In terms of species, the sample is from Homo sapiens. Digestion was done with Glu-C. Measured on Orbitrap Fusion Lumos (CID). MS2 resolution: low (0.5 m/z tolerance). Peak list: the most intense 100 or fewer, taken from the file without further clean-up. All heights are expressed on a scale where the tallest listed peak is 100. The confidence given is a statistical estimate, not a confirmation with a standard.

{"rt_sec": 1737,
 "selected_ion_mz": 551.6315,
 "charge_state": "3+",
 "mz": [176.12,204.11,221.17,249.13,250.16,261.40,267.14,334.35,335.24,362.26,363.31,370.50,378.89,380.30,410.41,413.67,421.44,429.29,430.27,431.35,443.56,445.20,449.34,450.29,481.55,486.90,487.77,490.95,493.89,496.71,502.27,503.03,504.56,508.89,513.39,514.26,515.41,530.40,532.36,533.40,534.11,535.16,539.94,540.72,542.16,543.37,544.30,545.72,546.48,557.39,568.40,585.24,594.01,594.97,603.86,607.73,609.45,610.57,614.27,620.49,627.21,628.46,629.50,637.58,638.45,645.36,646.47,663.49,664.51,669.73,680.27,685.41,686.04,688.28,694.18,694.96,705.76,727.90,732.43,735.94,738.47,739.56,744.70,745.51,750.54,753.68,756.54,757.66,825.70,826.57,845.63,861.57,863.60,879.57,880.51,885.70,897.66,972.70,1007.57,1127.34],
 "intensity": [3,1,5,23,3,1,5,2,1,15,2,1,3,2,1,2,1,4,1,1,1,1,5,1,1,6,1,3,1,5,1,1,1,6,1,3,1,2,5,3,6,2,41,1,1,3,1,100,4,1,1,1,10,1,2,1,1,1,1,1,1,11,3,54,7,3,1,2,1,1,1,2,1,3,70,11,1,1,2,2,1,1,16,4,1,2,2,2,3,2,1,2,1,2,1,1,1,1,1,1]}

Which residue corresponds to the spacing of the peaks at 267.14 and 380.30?
Subtraction gives 113.16, which matches the residue mass of leucine or isoleucine (L/I) (113.08).

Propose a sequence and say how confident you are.
EHLSTLSEKAKPALE
Reliability: confident, 99%

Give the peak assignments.
545.72 prec-H2O(3+), 694.18 y13(2+), 637.58 y12(2+), 539.94 b10-H2O(2+), 249.13 b2-H2O, 744.70 b14-H2O(2+), 362.26 b3-H2O, 628.46 y6, 594.01 y11(2+), 486.90 y9(2+), 267.14 b2, 429.29 y4, 629.50 y6 iso1, 543.37 y10(2+), 378.89 y7(2+), 363.31 b3-H2O iso1, 380.30 b3, 430.27 y4 iso1

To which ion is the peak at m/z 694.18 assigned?
m/z 694.18 represents y13(2+), namely the last 13 residues (LSTLSEKAKPALE), charge 2+.

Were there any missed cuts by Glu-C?
Uncut after E1 and E8; total 2.

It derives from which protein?
Apolipoprotein A-I (APOA1, P02647), residues 222 to 236.